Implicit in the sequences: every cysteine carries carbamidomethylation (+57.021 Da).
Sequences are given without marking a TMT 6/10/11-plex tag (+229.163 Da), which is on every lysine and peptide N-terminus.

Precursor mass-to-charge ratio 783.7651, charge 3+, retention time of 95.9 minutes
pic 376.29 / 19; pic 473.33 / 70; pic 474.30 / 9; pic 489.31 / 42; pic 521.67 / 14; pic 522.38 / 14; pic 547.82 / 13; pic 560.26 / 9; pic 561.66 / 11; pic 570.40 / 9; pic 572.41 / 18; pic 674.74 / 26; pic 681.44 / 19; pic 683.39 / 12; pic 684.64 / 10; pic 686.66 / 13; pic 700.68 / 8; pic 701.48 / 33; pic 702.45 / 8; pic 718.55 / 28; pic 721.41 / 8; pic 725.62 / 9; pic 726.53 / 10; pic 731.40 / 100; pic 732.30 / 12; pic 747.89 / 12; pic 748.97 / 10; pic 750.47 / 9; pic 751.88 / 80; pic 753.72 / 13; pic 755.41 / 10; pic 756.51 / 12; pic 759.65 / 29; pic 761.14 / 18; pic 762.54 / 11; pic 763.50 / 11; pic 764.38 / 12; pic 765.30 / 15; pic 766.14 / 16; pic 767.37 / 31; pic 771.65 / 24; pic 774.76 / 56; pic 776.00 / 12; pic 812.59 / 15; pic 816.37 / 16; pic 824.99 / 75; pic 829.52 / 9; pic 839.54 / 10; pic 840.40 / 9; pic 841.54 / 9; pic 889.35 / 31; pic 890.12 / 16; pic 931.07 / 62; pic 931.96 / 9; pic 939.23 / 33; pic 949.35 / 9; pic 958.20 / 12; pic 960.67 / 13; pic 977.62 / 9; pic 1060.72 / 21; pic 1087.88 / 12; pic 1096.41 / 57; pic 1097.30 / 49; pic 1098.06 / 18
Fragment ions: 376.29: y1 | 473.33: y2 | 474.30: y2 13C | 489.31: b3 | 560.26: b4 | 572.41: y3 | 701.48: y4 | 702.45: y4 13C | 761.14: y12++ | 767.37: b13++ | 824.99: b14++ | 829.52: b6 | 889.35: b15++ | 931.07: y15++ | 939.23: b16++
Proposed sequence: GSDALRPPVPQGEDEVPK - 0.99
Modifications: only the fixed ones; Elemental formula: C97[13C]8H171N25[15N]2O33; Share of listed intensity explained: 33%; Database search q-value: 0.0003; Species: Homo sapiens

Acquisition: The specimen is from Homo sapiens. Digestion protease: trypsin. Instrument: Orbitrap Fusion; fragmentation: CID. Fragments were measured at unit resolution, so match them within 0.5 m/z.